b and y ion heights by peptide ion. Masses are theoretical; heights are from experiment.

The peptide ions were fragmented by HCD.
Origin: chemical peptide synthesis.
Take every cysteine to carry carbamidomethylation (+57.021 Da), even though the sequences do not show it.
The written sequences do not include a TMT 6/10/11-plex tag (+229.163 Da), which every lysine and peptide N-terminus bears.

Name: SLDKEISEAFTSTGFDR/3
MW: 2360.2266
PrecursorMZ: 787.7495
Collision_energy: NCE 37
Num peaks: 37
175.119 100 y1
290.146 4 y2
317.202 20 b1
430.286 10 b2
437.214 3 y3
451.789 11 b4(2+)
494.236 11 y4
516.310 76 b5(2+)
545.313 67 b3
572.853 34 b6(2+)
595.283 8 y5
616.369 23 b7(2+)
680.890 62 b8(2+)
682.315 17 y6
716.408 64 b9(2+)
783.363 20 y7
789.943 30 b10(2+)
840.466 16 b11(2+)
883.982 6 b12(2+)
908.968 46 y14(2+)
930.432 19 y8
934.506 2 b13(2+)
963.017 4 b14(2+)
966.481 7 y15(2+)
1001.469 27 y9
1023.023 9 y16(2+)
1031.614 4 b5
1036.551 2 b15(2+)
1094.065 28 b16(2+)
1130.511 11 y10
1144.698 2 b6
1217.543 29 y11
1231.730 2 b7
1330.627 14 y12
1360.772 2 b8
1431.810 2 b9
1459.670 6 y13

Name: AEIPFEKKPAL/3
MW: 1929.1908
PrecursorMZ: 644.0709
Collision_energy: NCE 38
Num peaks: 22
132.102 1 y1
203.139 2 y2
300.192 13 y3
301.207 25 b1
430.250 100 b2
507.857 32 y5(2+)
543.334 87 b3
572.379 11 y6(2+)
637.381 21 b7(2+)
640.387 5 b4
657.450 18 y4
694.439 92 y8(2+)
750.981 21 y9(2+)
787.455 7 b5
815.503 11 y10(2+)
816.010 16 b8(2+)
916.498 10 b6
1014.708 3 y5
1143.750 3 y6
1273.756 2 b7
1290.819 3 y7
1387.871 10 y8

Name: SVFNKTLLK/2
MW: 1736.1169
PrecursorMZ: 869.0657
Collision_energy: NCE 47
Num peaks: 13
317.202 100 b1
376.276 43 y1
416.271 50 b2
489.360 19 y2
517.824 4 b5(2+)
563.339 27 b3
568.347 6 b6(2+)
602.444 11 y3
677.382 28 b4
703.492 10 y4
1034.640 10 b5
1135.688 7 b6
1248.772 3 b7

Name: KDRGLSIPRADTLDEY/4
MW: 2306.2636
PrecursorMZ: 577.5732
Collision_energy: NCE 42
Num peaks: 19
182.081 72 y1
286.857 2 b3(3+)
294.218 3 b1(2+)
351.731 15 b2(2+)
372.569 3 b6(3+)
410.264 3 b7(3+)
429.782 8 b3(2+)
458.292 3 b4(2+)
494.649 10 b9(3+)
518.328 4 b10(3+)
556.670 100 b11(3+)
558.351 7 b6(2+)
590.353 18 b12(3+)
614.893 14 b7(2+)
628.047 13 b13(3+)
666.390 75 b14(3+)
702.455 11 b2
709.404 5 b15(3+)
885.025 5 b12(2+)